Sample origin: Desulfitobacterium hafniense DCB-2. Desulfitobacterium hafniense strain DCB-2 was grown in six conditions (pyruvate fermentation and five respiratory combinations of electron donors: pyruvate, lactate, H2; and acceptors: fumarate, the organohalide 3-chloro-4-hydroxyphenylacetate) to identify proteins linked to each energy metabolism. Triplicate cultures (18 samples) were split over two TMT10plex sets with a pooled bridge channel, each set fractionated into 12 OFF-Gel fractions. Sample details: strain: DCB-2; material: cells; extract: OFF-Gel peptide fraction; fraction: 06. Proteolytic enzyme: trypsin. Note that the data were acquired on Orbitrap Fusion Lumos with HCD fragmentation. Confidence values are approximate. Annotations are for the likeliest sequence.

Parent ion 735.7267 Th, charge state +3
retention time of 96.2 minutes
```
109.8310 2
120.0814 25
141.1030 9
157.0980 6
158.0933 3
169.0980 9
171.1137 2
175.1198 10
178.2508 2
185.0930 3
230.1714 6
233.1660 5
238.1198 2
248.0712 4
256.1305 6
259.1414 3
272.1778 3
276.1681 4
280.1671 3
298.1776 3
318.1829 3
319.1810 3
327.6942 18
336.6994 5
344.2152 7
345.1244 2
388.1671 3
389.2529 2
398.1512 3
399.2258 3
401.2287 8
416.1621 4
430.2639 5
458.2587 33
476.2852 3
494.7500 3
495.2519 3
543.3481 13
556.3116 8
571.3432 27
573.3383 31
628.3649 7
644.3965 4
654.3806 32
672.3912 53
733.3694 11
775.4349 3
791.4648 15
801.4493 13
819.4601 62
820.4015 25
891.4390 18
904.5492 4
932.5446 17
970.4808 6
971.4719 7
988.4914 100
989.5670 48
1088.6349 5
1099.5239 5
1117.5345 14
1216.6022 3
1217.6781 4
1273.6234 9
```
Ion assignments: 175.12 y(1) | 276.17 y(2) | 389.25 y(3) | 476.29 y(4) | 573.34 y(5) | 733.37 y(6) | 820.40 y(7) | 891.44 y(8) | 988.49 y(9) | 494.75 y(9)^2 | 1117.53 y(10) | 1216.60 y(11) | 1273.62 y(12) | 344.22 b(1) | 458.26 b(2) | 571.34 b(3) | 672.39 b(4) | 819.46 b(5) | 932.54 b(6) | 989.57 b(7) | 1088.63 b(8) | 1217.68 b(9) | 158.09 y(1)-NH3 | 259.14 y(2)-NH3 | 556.31 y(5)-NH3 | 970.48 y(9)-H2O | 971.47 y(9)-NH3 | 1099.52 y(10)-H2O | 654.38 b(4)-H2O | 801.45 b(5)-H2O | 430.26 a(2) | 543.35 a(3) | 644.40 a(4) | 791.46 a(5) | 904.55 a(6) | 141.10 int. PA-CO | 157.10 int. GV | 169.10 int. PA | 171.11 int. IG | 185.09 int. PS | 238.12 int. PAS-H2O | 248.07 int. SC[Carbamidomethyl] | 256.13 int. PAS | 280.17 int. PSL-H2O | 298.18 int. PSL | 318.18 int. FIG | 345.12 int. SC[Carbamidomethyl]P | 399.23 int. IGVE | 416.16 int. PASC[Carbamidomethyl] | 120.08 imm F | 230.17 tag ion | 495.25 y(9)^2 M+1
Peptide: [TMT6plex]-NNITFIGVEPASC[Carbamidomethyl]PSLTR
Assignment confidence: near certain, 99%
Other candidates: none close
Calculated mass: 2204.1462 Da
Explained intensity: 92%
Protein match: tryptophan synthase (Dhaf_0861, B8FX38)
Position in protein: 288-305
Order taken from the database: none